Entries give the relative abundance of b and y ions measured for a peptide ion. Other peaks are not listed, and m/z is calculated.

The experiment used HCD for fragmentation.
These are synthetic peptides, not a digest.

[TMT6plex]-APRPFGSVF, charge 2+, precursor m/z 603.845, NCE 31
166.086 Th / 220 y1
265.155 Th / 140 y2
301.207 Th / 430 b1
399.745 Th / 70 b5(2+)
428.256 Th / 40 b6(2+)
471.772 Th / 370 b7(2+)
521.306 Th / 930 b8(2+)
554.361 Th / 160 b3
653.329 Th / 210 y6
855.504 Th / 40 b6
906.483 Th / 1000 y8
942.536 Th / 120 b7
1041.604 Th / 110 b8

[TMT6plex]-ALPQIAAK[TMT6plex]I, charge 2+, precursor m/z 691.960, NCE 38
301.207 Th / 910 b1
414.291 Th / 1000 b2
485.318 Th / 50 y7(2+)
489.360 Th / 170 y2
511.344 Th / 20 b3
541.860 Th / 20 y8(2+)
560.397 Th / 210 y3
626.413 Th / 140 b8(2+)
631.434 Th / 310 y4
639.403 Th / 160 b4
744.518 Th / 160 y5
752.487 Th / 110 b5
823.524 Th / 100 b6
872.577 Th / 60 y6
894.561 Th / 50 b7
969.629 Th / 720 y7
1082.714 Th / 80 y8

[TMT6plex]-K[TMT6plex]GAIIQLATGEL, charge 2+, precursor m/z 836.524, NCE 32
132.102 Th / 10 y1
261.145 Th / 20 y2
318.166 Th / 20 y3
419.214 Th / 50 y4
490.251 Th / 20 y5
535.360 Th / 1000 b6(2+)
587.428 Th / 40 b1
591.902 Th / 740 b7(2+)
603.335 Th / 10 y6
627.421 Th / 640 b8(2+)
677.945 Th / 220 b9(2+)
706.456 Th / 90 b10(2+)
715.487 Th / 30 b3
770.977 Th / 170 b11(2+)
828.571 Th / 60 b4
941.655 Th / 70 b5
1069.713 Th / 70 b6
1182.797 Th / 40 b7
1253.835 Th / 30 b8

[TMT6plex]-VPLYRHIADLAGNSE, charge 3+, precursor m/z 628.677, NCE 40
148.060 Th / 200 y1
235.092 Th / 230 y2
329.239 Th / 480 b1
429.774 Th / 70 b5(2+)
498.303 Th / 150 b6(2+)
539.375 Th / 30 b3
554.845 Th / 60 b7(2+)
590.364 Th / 70 b8(2+)
647.877 Th / 1000 b9(2+)
702.439 Th / 20 b4
704.419 Th / 160 b10(2+)
739.938 Th / 90 b11(2+)
768.448 Th / 100 b12(2+)
825.470 Th / 40 b13(2+)
858.540 Th / 10 b5
1294.747 Th / 10 b9

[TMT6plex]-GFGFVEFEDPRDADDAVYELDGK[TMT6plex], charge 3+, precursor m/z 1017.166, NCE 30
287.192 Th / 20 b1
376.276 Th / 40 y1
433.297 Th / 180 y2
491.282 Th / 20 b3
548.324 Th / 20 y3
638.350 Th / 30 b4
661.408 Th / 30 y4
737.418 Th / 30 b5
790.451 Th / 20 y5
813.393 Th / 10 b12(2+)
866.461 Th / 50 b6
896.949 Th / 1000 y14(2+)
906.426 Th / 30 b14(2+)
953.514 Th / 40 y6
963.939 Th / 50 b15(2+)
1013.529 Th / 10 b7
1048.992 Th / 10 b17(2+)
1052.583 Th / 10 y7
1123.620 Th / 80 y8
1142.572 Th / 30 b8
1238.647 Th / 60 y9
1257.599 Th / 660 b9
1309.100 Th / 40 b21(2+)
1353.674 Th / 10 y10

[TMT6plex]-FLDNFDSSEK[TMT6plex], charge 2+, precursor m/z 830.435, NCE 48
376.276 Th / 390 y1
377.239 Th / 1000 b1
490.323 Th / 170 b2
505.318 Th / 80 y2
592.350 Th / 70 y3
605.350 Th / 440 b3
679.382 Th / 140 y4
719.393 Th / 110 b4
794.409 Th / 30 y5
866.461 Th / 20 b5
941.478 Th / 10 y6
981.488 Th / 50 b6

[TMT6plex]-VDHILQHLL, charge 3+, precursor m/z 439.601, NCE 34
132.102 Th / 50 y1
245.186 Th / 120 y2
291.166 Th / 440 b3(2+)
329.239 Th / 60 b1
347.708 Th / 430 b4(2+)
382.245 Th / 220 y3
404.250 Th / 300 b5(2+)
444.266 Th / 930 b2
468.279 Th / 480 b6(2+)
510.303 Th / 50 y4
536.809 Th / 180 b7(2+)
581.324 Th / 1000 b3
623.388 Th / 100 y5
694.409 Th / 240 b4
807.493 Th / 260 b5
935.551 Th / 370 b6

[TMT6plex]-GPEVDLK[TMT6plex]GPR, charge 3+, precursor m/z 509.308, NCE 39
175.119 Th / 70 y1
272.172 Th / 40 y2
287.192 Th / 120 b1
329.193 Th / 60 y3
343.729 Th / 30 y4(2+)
384.244 Th / 10 b2
400.271 Th / 1000 y5(2+)
457.785 Th / 30 y6(2+)
507.319 Th / 180 y7(2+)
513.287 Th / 260 b3
599.366 Th / 200 b7(2+)
612.355 Th / 60 b4
620.367 Th / 150 y9(2+)
627.877 Th / 140 b8(2+)
727.382 Th / 390 b5
799.535 Th / 10 y5
840.466 Th / 20 b6
914.562 Th / 20 y6
1013.630 Th / 10 y7
1142.673 Th / 10 y8

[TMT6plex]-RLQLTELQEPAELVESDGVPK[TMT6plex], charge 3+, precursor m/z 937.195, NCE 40
237.168 Th / 10 y2(2+)
376.276 Th / 160 y1
386.271 Th / 40 b1
421.276 Th / 20 b5(2+)
473.328 Th / 1000 y2
485.798 Th / 170 b6(2+)
542.340 Th / 90 b7(2+)
572.397 Th / 30 y3
606.369 Th / 210 b8(2+)
627.414 Th / 20 b3
629.418 Th / 140 y4
670.890 Th / 270 b9(2+)
719.417 Th / 100 b10(2+)
740.498 Th / 20 b4
744.445 Th / 40 y5
754.935 Th / 90 b11(2+)
819.457 Th / 140 b12(2+)
831.477 Th / 80 y6
841.546 Th / 20 b5
875.999 Th / 30 b13(2+)
925.533 Th / 20 b14(2+)
960.520 Th / 80 y7
970.588 Th / 140 b6
1059.588 Th / 30 y8
1083.672 Th / 70 b7
1211.731 Th / 80 b8
1340.774 Th / 160 b9
1637.906 Th / 30 b12

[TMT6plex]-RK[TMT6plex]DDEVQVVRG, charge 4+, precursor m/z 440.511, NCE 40
232.140 Th / 50 y2
286.857 Th / 520 b3(3+)
325.199 Th / 1000 b4(3+)
331.209 Th / 210 y3
368.213 Th / 200 b5(3+)
430.277 Th / 270 y4
443.922 Th / 90 b7(3+)
487.295 Th / 240 b4(2+)
551.816 Th / 130 b5(2+)
558.336 Th / 180 y5
601.351 Th / 70 b6(2+)
657.404 Th / 90 y6
665.380 Th / 90 b7(2+)
786.447 Th / 110 y7
901.474 Th / 60 y8

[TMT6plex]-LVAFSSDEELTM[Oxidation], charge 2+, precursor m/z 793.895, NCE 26
166.053 Th / 400 y1
267.101 Th / 1000 y2
343.254 Th / 40 b1
380.185 Th / 150 y3
442.323 Th / 70 b2
513.360 Th / 90 b3
660.428 Th / 160 b4
834.492 Th / 80 b6
949.519 Th / 130 b7
1078.562 Th / 110 b8
1207.604 Th / 430 b9
1320.688 Th / 300 b10
1421.736 Th / 60 b11

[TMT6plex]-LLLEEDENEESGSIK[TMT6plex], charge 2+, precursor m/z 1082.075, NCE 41
343.254 Th / 980 b1
376.276 Th / 800 y1
456.338 Th / 1000 b2
489.360 Th / 130 y2
569.422 Th / 400 b3
576.392 Th / 80 y3
633.413 Th / 220 y4
698.465 Th / 340 b4
720.445 Th / 240 y5
827.508 Th / 120 b5
849.488 Th / 110 y6
942.535 Th / 300 b6
978.531 Th / 80 y7
1071.577 Th / 90 b7
1092.573 Th / 90 y8